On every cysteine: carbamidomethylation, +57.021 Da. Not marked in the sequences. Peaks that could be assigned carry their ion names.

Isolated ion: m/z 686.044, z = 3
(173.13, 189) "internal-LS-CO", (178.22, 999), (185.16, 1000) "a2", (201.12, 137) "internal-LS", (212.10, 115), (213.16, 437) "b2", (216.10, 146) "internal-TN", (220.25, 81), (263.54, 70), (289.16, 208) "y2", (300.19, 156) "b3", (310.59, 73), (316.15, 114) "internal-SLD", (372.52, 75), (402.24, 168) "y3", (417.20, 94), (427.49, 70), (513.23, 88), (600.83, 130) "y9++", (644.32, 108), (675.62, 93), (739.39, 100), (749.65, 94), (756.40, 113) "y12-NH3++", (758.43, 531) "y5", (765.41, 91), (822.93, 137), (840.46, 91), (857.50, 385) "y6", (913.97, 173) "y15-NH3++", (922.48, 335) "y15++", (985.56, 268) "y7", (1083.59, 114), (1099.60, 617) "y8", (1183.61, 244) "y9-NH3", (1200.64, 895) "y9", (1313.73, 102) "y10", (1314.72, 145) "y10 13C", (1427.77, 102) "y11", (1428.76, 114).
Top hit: VLSLDTNITNQVNK(gg)LNR - confident, 99%
Elemental formula: C86H150N28O30; Calculated monoisotopic mass: 2055.1073 Da; Backbone bonds with an ion: 11 of 16; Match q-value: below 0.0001; From protein: DNA polymerase epsilon catalytic subunit A (POLE, Q07864); Location: 2111-2127; Taxon: Homo sapiens; Neutral mass: 2055.110 Da

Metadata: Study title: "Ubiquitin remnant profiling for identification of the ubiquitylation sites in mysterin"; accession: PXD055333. Sample origin: Homo sapiens. Sample conditions: strain: HEK293T; material: cells; extract: K-ε-GG ubiquitin remnant peptide enrichment. Protease used: trypsin. Mass spectrometer: Orbitrap Fusion Lumos. Fragmentation method: HCD.